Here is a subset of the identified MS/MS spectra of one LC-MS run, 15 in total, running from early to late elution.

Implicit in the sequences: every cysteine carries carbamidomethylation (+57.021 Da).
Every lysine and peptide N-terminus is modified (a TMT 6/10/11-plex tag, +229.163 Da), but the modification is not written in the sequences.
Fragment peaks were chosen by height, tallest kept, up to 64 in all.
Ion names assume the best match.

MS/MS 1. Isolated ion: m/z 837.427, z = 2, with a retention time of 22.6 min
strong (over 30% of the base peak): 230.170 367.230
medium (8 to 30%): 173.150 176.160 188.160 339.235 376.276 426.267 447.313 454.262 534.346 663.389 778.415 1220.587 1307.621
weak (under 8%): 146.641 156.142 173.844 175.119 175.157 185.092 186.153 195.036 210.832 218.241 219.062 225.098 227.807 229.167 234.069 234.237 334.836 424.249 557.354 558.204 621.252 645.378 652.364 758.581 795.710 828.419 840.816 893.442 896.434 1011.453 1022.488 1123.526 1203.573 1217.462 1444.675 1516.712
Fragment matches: 376.276 -> y1; 447.313 -> y2; 534.346 -> y3; 663.389 -> y4; 778.415 -> y5; 893.442 -> y6; 1022.488 -> y7; 1123.526 -> y8; 1220.587 -> y9; 1307.621 -> y10; 367.230 -> b1; 454.262 -> b2; 652.364 -> b4; 896.434 -> b6; 1011.453 -> b7; 645.378 -> y4-H2O; 339.235 -> a1; 426.267 -> a2; 828.419 -> precursor-H2O 2+; 185.092 -> SP internal; 558.204 -> PTEDD internal; 230.170 -> tag ion
Peptide: HSPTEDDESAK, 99%

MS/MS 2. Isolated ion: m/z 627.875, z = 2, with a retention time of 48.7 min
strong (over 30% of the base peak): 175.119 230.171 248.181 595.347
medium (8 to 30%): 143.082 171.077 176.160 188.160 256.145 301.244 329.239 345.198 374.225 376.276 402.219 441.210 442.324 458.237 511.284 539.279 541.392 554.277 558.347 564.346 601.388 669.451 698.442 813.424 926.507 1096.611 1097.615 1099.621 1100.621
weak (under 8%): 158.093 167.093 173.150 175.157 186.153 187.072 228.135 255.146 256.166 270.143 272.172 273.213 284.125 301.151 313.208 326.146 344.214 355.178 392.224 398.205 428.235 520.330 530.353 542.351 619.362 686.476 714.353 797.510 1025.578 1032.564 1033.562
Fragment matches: 175.119 -> y1; 458.237 -> y4; 714.353 -> y6; 813.424 -> y7; 926.507 -> y8; 329.239 -> b1; 442.324 -> b2; 541.392 -> b3; 669.451 -> b4; 797.510 -> b5; 158.093 -> y1-NH3; 441.210 -> y4-NH3; 301.244 -> a1; 619.362 -> precursor-NH3 2+; 284.125 -> PGE internal; 230.171 -> tag ion
Peptide: VIVQQPGER, 99%

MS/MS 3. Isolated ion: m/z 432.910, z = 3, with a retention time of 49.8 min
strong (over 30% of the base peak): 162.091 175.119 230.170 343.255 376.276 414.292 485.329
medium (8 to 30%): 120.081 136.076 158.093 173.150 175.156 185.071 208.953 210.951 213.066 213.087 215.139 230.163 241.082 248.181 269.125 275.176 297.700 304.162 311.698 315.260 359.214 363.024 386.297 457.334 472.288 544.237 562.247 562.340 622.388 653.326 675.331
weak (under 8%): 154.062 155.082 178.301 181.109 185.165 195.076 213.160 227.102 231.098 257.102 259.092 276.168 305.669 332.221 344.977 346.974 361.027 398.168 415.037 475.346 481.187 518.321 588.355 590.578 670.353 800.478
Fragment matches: 175.119 -> y1; 304.162 -> y2; 562.247 -> y4; 675.331 -> y5; 343.255 -> b1; 414.292 -> b2; 485.329 -> b3; 622.388 -> b4; 311.698 -> b4 2+; 158.093 -> y1-NH3; 544.237 -> y4-H2O; 315.260 -> a1; 386.297 -> a2; 457.334 -> a3; 231.098 -> EE-CO internal; 241.082 -> EE-H2O internal; 259.092 -> EE internal; 230.170 -> tag ion
Peptide: LAAHLEEER, 99%

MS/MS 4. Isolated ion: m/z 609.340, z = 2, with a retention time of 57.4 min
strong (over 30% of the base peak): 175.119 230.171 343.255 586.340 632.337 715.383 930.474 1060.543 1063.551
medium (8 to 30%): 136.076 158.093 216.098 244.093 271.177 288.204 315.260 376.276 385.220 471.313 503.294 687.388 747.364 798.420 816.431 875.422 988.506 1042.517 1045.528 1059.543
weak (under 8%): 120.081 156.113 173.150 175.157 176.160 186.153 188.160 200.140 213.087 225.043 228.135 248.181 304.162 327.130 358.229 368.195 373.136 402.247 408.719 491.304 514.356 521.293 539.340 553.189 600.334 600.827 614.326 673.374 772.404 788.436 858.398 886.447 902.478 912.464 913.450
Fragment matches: 175.119 -> y1; 288.204 -> y2; 402.247 -> y3; 503.294 -> y4; 632.337 -> y5; 747.364 -> y6; 875.422 -> y7; 343.255 -> b1; 471.313 -> b2; 586.340 -> b3; 715.383 -> b4; 816.431 -> b5; 930.474 -> b6; 158.093 -> y1-NH3; 271.177 -> y2-NH3; 385.220 -> y3-NH3; 614.326 -> y5-H2O; 858.398 -> y7-NH3; 798.420 -> b5-H2O; 912.464 -> b6-H2O; 913.450 -> b6-NH3; 315.260 -> a1; 687.388 -> a4; 788.436 -> a5; 902.478 -> a6; 600.334 -> precursor-H2O 2+; 600.827 -> precursor-NH3 2+; 200.140 -> NL-CO internal; 216.098 -> TN internal; 228.135 -> NL internal; 244.093 -> QD internal; 373.136 -> QDE internal; 230.171 -> tag ion
Peptide: LQDETNLR, 99%

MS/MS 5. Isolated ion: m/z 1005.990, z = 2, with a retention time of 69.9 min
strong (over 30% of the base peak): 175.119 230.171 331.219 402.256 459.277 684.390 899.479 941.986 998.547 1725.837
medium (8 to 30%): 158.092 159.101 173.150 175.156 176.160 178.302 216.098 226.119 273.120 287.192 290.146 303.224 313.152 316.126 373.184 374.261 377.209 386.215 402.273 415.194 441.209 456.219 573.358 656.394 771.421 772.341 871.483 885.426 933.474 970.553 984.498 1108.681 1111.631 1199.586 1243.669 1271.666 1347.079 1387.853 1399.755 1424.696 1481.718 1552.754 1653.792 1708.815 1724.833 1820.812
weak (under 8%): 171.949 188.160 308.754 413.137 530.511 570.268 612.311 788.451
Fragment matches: 175.119 -> y1; 290.146 -> y2; 331.219 -> b1; 402.256 -> b2; 459.277 -> b3; 684.390 -> b5; 771.421 -> b6; 899.479 -> b7; 998.547 -> b8; 1111.631 -> b9; 1271.666 -> b10; 158.092 -> y1-NH3; 273.120 -> y2-NH3; 373.184 -> y3-CH4SO; 303.224 -> a1; 374.261 -> a2; 656.394 -> a5; 871.483 -> a7; 970.553 -> a8; 1243.669 -> a10; 216.098 -> QS internal; 226.119 -> PQ internal; 313.152 -> PQS internal; 441.209 -> PQSQ internal; 230.171 -> tag ion
Peptide: TAGPQSQVLCGVM(ox)M(ox)DR, 99%

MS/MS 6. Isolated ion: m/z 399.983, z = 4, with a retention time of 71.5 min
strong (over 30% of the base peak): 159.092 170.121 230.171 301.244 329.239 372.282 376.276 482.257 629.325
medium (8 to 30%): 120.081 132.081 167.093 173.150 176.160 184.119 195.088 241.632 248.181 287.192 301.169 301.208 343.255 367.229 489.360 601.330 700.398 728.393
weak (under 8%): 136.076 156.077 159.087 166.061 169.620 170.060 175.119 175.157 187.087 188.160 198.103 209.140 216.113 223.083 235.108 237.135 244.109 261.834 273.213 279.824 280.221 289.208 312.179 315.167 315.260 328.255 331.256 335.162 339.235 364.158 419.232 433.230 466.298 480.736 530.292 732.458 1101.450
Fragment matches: 376.276 -> y1; 489.360 -> y2; 732.458 -> y4; 367.229 -> b1; 184.119 -> b1 2+; 482.257 -> b2; 241.632 -> b2 2+; 629.325 -> b3; 315.167 -> b3 2+; 728.393 -> b4; 433.230 -> b5 2+; 339.235 -> a1; 601.330 -> a3; 700.398 -> a4; 120.081 -> F immonium; 159.092 -> W immonium; 230.171 -> tag ion
Peptide: HDFVHGWIK, 99%

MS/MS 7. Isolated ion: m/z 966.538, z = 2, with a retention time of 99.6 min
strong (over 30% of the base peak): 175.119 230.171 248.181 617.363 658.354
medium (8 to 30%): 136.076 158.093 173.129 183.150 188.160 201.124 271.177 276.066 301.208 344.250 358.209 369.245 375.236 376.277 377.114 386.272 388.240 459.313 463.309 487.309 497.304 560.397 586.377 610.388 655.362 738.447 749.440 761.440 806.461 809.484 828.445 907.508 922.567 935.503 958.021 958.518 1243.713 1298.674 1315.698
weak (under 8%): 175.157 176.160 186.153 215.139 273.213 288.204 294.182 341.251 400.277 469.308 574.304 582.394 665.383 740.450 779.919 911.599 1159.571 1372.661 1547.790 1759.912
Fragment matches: 175.119 -> y1; 288.204 -> y2; 375.236 -> y3; 617.363 -> y5; 386.272 -> b1; 1315.698 -> b9; 658.354 -> b9 2+; 158.093 -> y1-NH3; 271.177 -> y2-NH3; 358.209 -> y3-NH3; 1159.571 -> y10-H2O; 497.304 -> b2-NH3; 610.388 -> b3-NH3; 738.447 -> b4-NH3; 809.484 -> b5-NH3; 922.567 -> b6-NH3; 1298.674 -> b9-NH3; 958.021 -> precursor-NH3 2+; 377.114 -> TCD internal; 230.171 -> tag ion
Peptide: RQLQALTCDLESLR, 90%

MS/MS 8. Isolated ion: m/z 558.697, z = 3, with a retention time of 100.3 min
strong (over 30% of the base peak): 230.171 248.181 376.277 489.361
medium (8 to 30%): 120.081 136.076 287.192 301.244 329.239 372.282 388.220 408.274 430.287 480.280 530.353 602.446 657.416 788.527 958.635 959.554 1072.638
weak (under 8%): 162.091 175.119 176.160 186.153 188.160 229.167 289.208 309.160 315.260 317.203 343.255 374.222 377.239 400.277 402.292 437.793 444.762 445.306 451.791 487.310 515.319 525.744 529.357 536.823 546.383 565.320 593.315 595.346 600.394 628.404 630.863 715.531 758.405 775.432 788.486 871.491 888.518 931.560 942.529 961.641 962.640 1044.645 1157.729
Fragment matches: 376.277 -> y1; 489.361 -> y2; 602.446 -> y3; 715.531 -> y4; 775.432 -> b4; 388.220 -> b4 2+; 888.518 -> b5; 444.762 -> b5 2+; 959.554 -> b6; 480.280 -> b6 2+; 1072.638 -> b7; 536.823 -> b7 2+; 758.405 -> b4-NH3; 871.491 -> b5-NH3; 942.529 -> b6-NH3; 931.560 -> a6; 1044.645 -> a7; 136.076 -> Y immonium; 230.171 -> tag ion
Peptide: PRYELALILK, 99%

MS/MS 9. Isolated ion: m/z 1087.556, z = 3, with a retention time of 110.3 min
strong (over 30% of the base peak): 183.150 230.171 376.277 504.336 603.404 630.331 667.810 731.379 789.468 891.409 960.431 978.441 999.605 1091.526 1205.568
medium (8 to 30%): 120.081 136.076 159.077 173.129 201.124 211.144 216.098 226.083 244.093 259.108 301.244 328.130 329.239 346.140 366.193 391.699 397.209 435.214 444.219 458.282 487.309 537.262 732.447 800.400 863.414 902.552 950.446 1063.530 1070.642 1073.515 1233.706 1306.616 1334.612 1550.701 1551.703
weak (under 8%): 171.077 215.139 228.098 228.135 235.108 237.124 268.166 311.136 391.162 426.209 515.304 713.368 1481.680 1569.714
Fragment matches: 376.277 -> y1; 504.336 -> y2; 603.404 -> y3; 732.447 -> y4; 789.468 -> y5; 902.552 -> y6; 999.605 -> y7; 1070.642 -> y8; 1233.706 -> y9; 329.239 -> b1; 458.282 -> b2; 515.304 -> b3; 630.331 -> b4; 731.379 -> b5; 891.409 -> b6; 978.441 -> b7; 1091.526 -> b8; 1205.568 -> b9; 1334.612 -> b10; 1481.680 -> b11; 713.368 -> b5-H2O; 960.431 -> b7-H2O; 1073.515 -> b8-H2O; 1550.701 -> b12-H2O; 301.244 -> a1; 487.309 -> a3; 863.414 -> a6; 950.446 -> a7; 1063.530 -> a8; 1306.616 -> a10; 159.077 -> TG internal; 173.129 -> SL-CO internal; 183.150 -> PI-CO internal; 201.124 -> SL internal; 211.144 -> PI internal; 215.139 -> IT internal; 216.098 -> NE-CO internal; 226.083 -> NE-H2O internal; 228.135 -> LN internal; 235.108 -> FS internal; 244.093 -> NE internal; 268.166 -> PIG internal; 391.162 -> NEF internal; 397.209 -> PIGE internal; 120.081 -> F immonium; 136.076 -> Y immonium; 230.171 -> tag ion; 1551.703 -> b12-H2O M+1
Peptide: VEGDTCSLNEFSITGSTYAPIGEVQK, 99%

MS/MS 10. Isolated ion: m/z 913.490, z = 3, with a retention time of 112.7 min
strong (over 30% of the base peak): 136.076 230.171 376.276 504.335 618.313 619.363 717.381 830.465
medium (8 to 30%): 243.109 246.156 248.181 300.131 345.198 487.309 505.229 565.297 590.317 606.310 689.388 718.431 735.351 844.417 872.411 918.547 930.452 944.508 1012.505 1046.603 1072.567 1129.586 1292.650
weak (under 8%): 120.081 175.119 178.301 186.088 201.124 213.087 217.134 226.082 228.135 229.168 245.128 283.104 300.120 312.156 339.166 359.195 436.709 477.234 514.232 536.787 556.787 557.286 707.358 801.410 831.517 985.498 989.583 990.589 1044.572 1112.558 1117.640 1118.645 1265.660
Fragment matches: 376.276 -> y1; 504.335 -> y2; 619.363 -> y3; 718.431 -> y4; 831.517 -> y5; 918.547 -> y6; 989.583 -> y7; 1046.603 -> y8; 1117.640 -> y9; 345.198 -> b1; 505.229 -> b2; 618.313 -> b3; 717.381 -> b4; 830.465 -> b5; 944.508 -> b6; 1072.567 -> b7; 1129.586 -> b8; 1292.650 -> b9; 487.309 -> y2-NH3; 1112.558 -> b8-NH3; 477.234 -> a2; 590.317 -> a3; 689.388 -> a4; 1044.572 -> a7; 186.088 -> QG internal; 201.124 -> LS internal; 228.135 -> LN internal; 243.109 -> NQ internal; 300.131 -> NQG internal; 136.076 -> Y immonium; 230.171 -> tag ion; 990.589 -> y7 M+1; 1118.645 -> y9 M+1
Peptide: DCLVLNQGYLSEAGASLVDQK, 99%

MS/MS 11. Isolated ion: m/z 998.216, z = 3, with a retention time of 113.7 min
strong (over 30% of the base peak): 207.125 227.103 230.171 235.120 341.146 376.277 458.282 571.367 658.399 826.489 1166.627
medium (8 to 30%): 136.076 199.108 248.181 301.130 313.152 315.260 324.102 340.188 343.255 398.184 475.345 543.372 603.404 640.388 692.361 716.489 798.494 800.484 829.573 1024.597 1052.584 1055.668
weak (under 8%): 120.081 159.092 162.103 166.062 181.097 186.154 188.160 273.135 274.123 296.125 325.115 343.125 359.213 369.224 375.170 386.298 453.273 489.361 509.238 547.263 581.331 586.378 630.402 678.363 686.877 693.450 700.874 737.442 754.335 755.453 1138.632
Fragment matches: 376.277 -> y1; 475.345 -> y2; 603.404 -> y3; 716.489 -> y4; 829.573 -> y5; 1055.668 -> y7; 343.255 -> b1; 458.282 -> b2; 571.367 -> b3; 658.399 -> b4; 755.453 -> b5; 826.489 -> b6; 1052.584 -> b8; 1166.627 -> b9; 700.874 -> b11 2+; 586.378 -> y3-NH3; 640.388 -> b4-H2O; 737.442 -> b5-H2O; 692.361 -> b11-NH3 2+; 315.260 -> a1; 543.372 -> a3; 630.402 -> a4; 798.494 -> a6; 1024.597 -> a8; 1138.632 -> a9; 181.097 -> TP-H2O internal; 199.108 -> TP internal; 207.125 -> PH-CO internal; 227.103 -> PE internal; 235.120 -> PH internal; 273.135 -> HY-CO internal; 274.123 -> CL internal; 301.130 -> HY internal; 324.102 -> YC internal; 340.188 -> PEL internal; 341.146 -> PEN internal; 375.170 -> CLT internal; 398.184 -> PHY internal; 453.273 -> PELL internal; 509.238 -> PAPEN internal; 581.331 -> PELLQ internal; 136.076 -> Y immonium; 230.171 -> tag ion
Peptide: IDISPAPENPHYCLTPELLQVK, 99%

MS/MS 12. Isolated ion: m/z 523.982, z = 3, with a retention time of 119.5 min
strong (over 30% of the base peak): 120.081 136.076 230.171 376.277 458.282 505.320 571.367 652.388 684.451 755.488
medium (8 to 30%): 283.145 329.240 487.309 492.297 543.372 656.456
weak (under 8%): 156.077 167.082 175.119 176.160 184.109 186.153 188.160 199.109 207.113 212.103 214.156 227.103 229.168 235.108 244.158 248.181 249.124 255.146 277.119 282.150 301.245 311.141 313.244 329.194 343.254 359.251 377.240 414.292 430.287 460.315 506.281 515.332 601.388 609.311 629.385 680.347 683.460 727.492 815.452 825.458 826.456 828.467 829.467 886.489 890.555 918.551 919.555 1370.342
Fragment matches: 376.277 -> y1; 505.320 -> y2; 652.388 -> y3; 815.452 -> y4; 886.489 -> y5; 329.240 -> b1; 458.282 -> b2; 571.367 -> b3; 684.451 -> b4; 755.488 -> b5; 918.551 -> b6; 359.251 -> y1-NH3; 487.309 -> y2-H2O; 244.158 -> y2-H2O 2+; 301.245 -> a1; 430.287 -> a2; 543.372 -> a3; 656.456 -> a4; 727.492 -> a5; 890.555 -> a6; 207.113 -> AY-CO internal; 235.108 -> AY internal; 249.124 -> FE-CO internal; 277.119 -> FE internal; 283.145 -> YF-CO internal; 311.141 -> YF internal; 120.081 -> F immonium; 136.076 -> Y immonium; 230.171 -> tag ion
Peptide: VELIAYFEK, 99%

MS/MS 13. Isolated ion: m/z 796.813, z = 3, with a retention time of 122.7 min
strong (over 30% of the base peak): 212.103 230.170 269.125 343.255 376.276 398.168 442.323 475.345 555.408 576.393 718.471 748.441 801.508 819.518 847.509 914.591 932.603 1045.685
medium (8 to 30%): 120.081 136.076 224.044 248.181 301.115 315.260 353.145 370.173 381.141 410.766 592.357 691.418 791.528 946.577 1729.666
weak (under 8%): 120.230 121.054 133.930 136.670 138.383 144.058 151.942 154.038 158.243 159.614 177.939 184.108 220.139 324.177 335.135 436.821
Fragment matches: 376.276 -> y1; 475.345 -> y2; 576.393 -> y3; 691.418 -> y4; 748.441 -> y5; 847.509 -> y6; 946.577 -> y7; 343.255 -> b1; 442.323 -> b2; 555.408 -> b3; 718.471 -> b4; 819.518 -> b5; 932.603 -> b6; 1045.685 -> b7; 801.508 -> b5-H2O; 914.591 -> b6-H2O; 315.260 -> a1; 791.528 -> a5; 184.108 -> PN-CO internal; 212.103 -> PN internal; 269.125 -> PNG internal; 301.115 -> NGE internal; 398.168 -> PNGE internal; 136.076 -> Y immonium; 230.170 -> tag ion
Peptide: LVLYTILPNGEVVGDTVK, 99%

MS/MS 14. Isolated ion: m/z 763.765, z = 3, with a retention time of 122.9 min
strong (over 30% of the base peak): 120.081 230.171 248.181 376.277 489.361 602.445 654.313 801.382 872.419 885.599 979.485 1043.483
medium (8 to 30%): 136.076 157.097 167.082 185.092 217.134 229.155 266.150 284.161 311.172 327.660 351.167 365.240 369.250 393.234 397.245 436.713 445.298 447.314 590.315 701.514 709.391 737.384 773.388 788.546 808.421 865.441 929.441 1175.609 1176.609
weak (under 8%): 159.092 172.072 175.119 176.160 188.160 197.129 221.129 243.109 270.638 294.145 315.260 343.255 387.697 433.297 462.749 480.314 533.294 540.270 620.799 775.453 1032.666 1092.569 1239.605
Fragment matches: 376.277 -> y1; 489.361 -> y2; 602.445 -> y3; 701.514 -> y4; 788.546 -> y5; 885.599 -> y6; 1032.666 -> y7; 393.234 -> b1; 540.270 -> b2; 654.313 -> b4; 801.382 -> b5; 872.419 -> b6; 929.441 -> b7; 1043.483 -> b8; 533.294 -> b3-CH4SO; 590.315 -> b4-CH4SO; 737.384 -> b5-CH4SO; 808.421 -> b6-CH4SO; 865.441 -> b7-CH4SO; 979.485 -> b8-CH4SO; 1092.569 -> b9-CH4SO; 1239.605 -> b10-H2O; 365.240 -> a1; 773.388 -> a5; 157.097 -> PS-CO internal; 167.082 -> PS-H2O internal; 172.072 -> GN internal; 185.092 -> PS internal; 243.109 -> AGN internal; 266.150 -> PSV-H2O internal; 284.161 -> PSV internal; 397.245 -> PSVI internal; 120.081 -> F immonium; 136.076 -> Y immonium; 230.171 -> tag ion
Peptide: YM(ox)GGFAGNITFPSVILK, 99%

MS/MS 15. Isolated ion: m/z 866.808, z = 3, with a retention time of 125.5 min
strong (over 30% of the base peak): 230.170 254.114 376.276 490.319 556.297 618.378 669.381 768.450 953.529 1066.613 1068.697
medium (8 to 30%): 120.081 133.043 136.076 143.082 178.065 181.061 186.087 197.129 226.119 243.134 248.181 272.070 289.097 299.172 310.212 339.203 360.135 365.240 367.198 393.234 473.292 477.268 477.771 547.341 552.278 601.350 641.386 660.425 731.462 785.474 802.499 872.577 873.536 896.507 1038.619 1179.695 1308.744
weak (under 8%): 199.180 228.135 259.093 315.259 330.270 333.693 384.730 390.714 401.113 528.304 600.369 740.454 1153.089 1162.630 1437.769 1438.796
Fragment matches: 376.276 -> y1; 490.319 -> y2; 618.378 -> y3; 731.462 -> y4; 802.499 -> y5; 873.536 -> y6; 393.234 -> b1; 556.297 -> b2; 669.381 -> b3; 768.450 -> b4; 896.507 -> b5; 953.529 -> b6; 1066.613 -> b7; 1179.695 -> b8; 1308.744 -> b9; 473.292 -> y2-NH3; 600.369 -> y3-H2O; 601.350 -> y3-NH3; 785.474 -> y5-NH3; 365.240 -> a1; 528.304 -> a2; 641.386 -> a3; 740.454 -> a4; 1038.619 -> a7; 143.082 -> AA internal; 186.087 -> QG internal; 228.135 -> VQ internal; 243.134 -> LE internal; 259.093 -> EE internal; 289.097 -> CQ internal; 299.172 -> QGL internal; 360.135 -> CQA internal; 133.043 -> C(cam) immonium; 136.076 -> Y immonium; 230.170 -> tag ion
Peptide: YYLVQGLLEECQAALQNK, 99%

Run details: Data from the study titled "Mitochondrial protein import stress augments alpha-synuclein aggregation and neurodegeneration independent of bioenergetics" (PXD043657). The sample derives from Mus musculus. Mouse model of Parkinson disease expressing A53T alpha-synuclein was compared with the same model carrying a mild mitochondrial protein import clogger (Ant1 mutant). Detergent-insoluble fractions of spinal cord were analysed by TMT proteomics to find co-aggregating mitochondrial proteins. Recorded for this sample: material: spinal cord, Triton X-100 insoluble fraction; extract: 0.5% Triton X-100 insoluble fraction. Peptides were produced with trypsin as the protease. Spectra were acquired on Orbitrap Fusion Lumos.